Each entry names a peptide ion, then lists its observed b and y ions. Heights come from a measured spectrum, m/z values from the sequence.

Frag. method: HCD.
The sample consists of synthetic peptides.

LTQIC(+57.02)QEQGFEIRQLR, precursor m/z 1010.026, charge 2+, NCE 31
175.119 100 y1
215.139 9 b2
288.203 23 y2
343.198 72 b3
416.262 35 y3
456.282 25 b4
572.363 11 y4
573.823 73 y9²⁺
616.312 20 b5
685.447 68 y5
702.373 19 y11²⁺
744.371 13 b6
782.388 35 y12²⁺
838.930 32 y13²⁺
873.413 21 b7
902.960 42 y14²⁺
953.484 47 y15²⁺
1018.579 21 y8
1146.638 28 y9
1275.680 12 y10
1563.770 17 y12
1731.848 12 b14
1844.932 41 b15

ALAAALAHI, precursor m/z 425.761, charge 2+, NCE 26
185.128 63 b2
256.166 23 b3
269.161 35 y2
298.182 1 y6²⁺
327.203 8 b4
333.700 3 y7²⁺
340.198 16 y3
390.242 2 y8²⁺
398.240 5 b5
453.282 12 y4
524.319 31 y5
595.356 38 y6
666.393 100 y7
779.477 2 y8

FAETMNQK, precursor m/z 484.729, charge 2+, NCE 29
147.113 5 y1
219.113 66 b2
275.171 8 y2
348.155 6 b3
389.214 23 y3
520.255 22 y4
621.302 53 y5
750.345 100 y6
821.382 62 y7

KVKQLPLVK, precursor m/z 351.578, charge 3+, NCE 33
147.113 80 y1
178.636 3 b3²⁺
228.171 38 b2
228.663 42 y4²⁺
246.181 100 y2
285.205 27 y5²⁺
299.208 3 b5²⁺
347.734 4 b6²⁺
356.266 13 b3
359.265 41 y3
404.276 3 b7²⁺
413.281 4 y7²⁺
456.318 99 y4
484.324 14 b4
569.402 10 y5
597.408 6 b5
697.461 3 y6

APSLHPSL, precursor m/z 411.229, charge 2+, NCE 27
110.071 7 immonium H
132.102 2 y1
169.097 11 b2
219.134 5 y2
256.129 1 b3
316.187 37 y3
345.682 2 b7²⁺
375.711 100 y7²⁺
453.246 5 y4
506.272 4 b5
566.330 3 y5
653.362 29 y6
750.414 11 y7

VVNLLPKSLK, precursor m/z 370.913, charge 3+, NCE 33
147.113 30 y1
199.144 10 b2
260.197 7 y2
286.692 6 y5²⁺
313.187 24 b3
343.234 3 y6²⁺
347.229 28 y3
426.271 18 b4
456.797 2 y8²⁺
475.324 8 y4
539.355 8 b5
572.377 100 y5
685.461 38 y6
798.545 14 y7
912.588 10 y8

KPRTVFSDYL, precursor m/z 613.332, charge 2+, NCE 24
132.102 10 y1
295.165 27 y2
408.740 3 b7²⁺
466.253 62 b8²⁺
497.224 2 y4
547.785 100 b9²⁺
549.285 2 y9²⁺
582.372 5 b5
729.441 8 b6
816.473 6 b7
931.500 49 b8
1000.510 4 y8
1094.563 16 b9
1097.563 11 y9

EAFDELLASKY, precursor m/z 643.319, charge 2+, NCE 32
182.081 19 y1
201.087 51 b2
310.176 65 y2
348.155 4 b3
397.208 72 y3
463.182 11 b4
468.245 100 y4
543.279 3 y9²⁺
581.329 65 y5
592.225 6 b5
694.413 34 y6
705.309 5 b6
818.393 2 b7
823.456 24 y7
938.483 38 y8
1085.551 25 y9
1156.589 4 y10

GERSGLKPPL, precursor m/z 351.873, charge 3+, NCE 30
132.102 8 y1
172.090 1 b3²⁺
187.071 4 b2
229.155 25 y2
326.207 51 y3
343.172 6 b3
364.706 6 b7²⁺
413.233 100 b8²⁺
430.204 4 b4
434.274 9 y8²⁺
454.302 15 y4
461.759 8 b9²⁺
487.226 17 b5
498.795 6 y9²⁺
600.310 30 b6
728.405 16 b7
825.458 4 b8

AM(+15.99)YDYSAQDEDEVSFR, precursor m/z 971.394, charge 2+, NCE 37
175.119 45 y1
219.080 100 b2
322.187 17 y2
382.143 14 b3
409.219 45 y3
497.170 21 b4
508.288 45 y4
637.330 93 y5
660.233 3 b5
747.265 2 b6
752.357 31 y6
881.400 64 y7
996.427 49 y8
1124.485 33 y9
1195.523 59 y10
1282.555 87 y11
1445.618 42 y12
1560.645 16 y13
1723.708 14 y14

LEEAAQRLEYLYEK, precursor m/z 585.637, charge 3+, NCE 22
243.134 31 b2
372.177 4 b3
399.709 1 b7²⁺
439.219 1 y3
443.214 2 b4
520.772 1 b9²⁺
557.301 2 y8²⁺
621.330 4 y9²⁺
656.848 10 y10²⁺
692.367 19 y11²⁺
715.366 2 y5
756.888 100 y12²⁺
821.410 27 y13²⁺
844.409 1 y6

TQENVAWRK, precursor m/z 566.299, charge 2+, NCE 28
147.113 19 y1
230.114 50 b2
303.214 11 y2
359.156 11 b3
473.199 5 b4
489.293 12 y3
515.775 12 y8²⁺
560.330 39 y4
572.267 8 b5
643.305 5 b6
659.399 12 y5
773.442 43 y6
902.484 100 y7

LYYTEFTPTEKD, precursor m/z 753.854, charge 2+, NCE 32
262.140 19 y2
277.155 70 b2
391.182 9 y3
440.218 7 b3
492.230 6 y4
541.266 3 b4
589.283 100 y5
670.308 2 b5
690.330 26 y6
837.399 22 y7
966.441 20 y8
1067.489 38 y9
1230.552 36 y10
1393.616 7 y11

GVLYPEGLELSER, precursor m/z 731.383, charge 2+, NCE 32
157.097 10 b2
175.119 4 y1
270.181 41 b3
391.194 3 y3
433.245 1 b4
504.278 5 y4
515.264 29 y9²⁺
596.796 8 y10²⁺
633.320 5 y5
746.404 1 y6
803.426 16 y7
932.468 9 y8
1029.521 100 y9
1192.584 12 y10
1305.668 3 y11